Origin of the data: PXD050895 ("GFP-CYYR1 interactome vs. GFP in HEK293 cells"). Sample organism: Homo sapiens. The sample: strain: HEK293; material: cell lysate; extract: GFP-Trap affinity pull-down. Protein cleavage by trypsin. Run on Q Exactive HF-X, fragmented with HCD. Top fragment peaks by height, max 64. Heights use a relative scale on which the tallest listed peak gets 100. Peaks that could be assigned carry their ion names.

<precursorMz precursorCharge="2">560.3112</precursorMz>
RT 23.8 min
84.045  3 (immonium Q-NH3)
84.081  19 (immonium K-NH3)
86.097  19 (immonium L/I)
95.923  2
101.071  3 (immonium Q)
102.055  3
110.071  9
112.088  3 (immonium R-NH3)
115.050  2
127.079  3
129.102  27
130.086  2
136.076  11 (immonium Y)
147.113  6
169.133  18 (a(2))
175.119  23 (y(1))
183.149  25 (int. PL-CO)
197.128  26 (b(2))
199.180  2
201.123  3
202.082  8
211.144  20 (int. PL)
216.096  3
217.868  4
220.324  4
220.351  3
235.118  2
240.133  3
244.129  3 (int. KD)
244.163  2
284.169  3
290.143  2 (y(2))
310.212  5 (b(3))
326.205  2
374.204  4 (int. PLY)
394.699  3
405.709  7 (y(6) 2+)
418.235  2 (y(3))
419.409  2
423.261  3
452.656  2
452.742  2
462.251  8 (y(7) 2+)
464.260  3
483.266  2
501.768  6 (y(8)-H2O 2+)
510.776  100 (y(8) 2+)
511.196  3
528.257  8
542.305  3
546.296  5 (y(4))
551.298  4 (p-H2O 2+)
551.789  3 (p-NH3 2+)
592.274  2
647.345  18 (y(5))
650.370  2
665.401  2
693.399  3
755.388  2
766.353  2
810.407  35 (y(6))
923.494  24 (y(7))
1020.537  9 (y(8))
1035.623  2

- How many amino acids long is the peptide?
  Its length is 9 residues.

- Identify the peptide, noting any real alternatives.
  VPLYTQKDR
ID confidence: 0.99
Other contenders: n/a

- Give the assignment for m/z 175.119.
  It is y(1) at m/z 175.119: the last residue (R), charge 1+.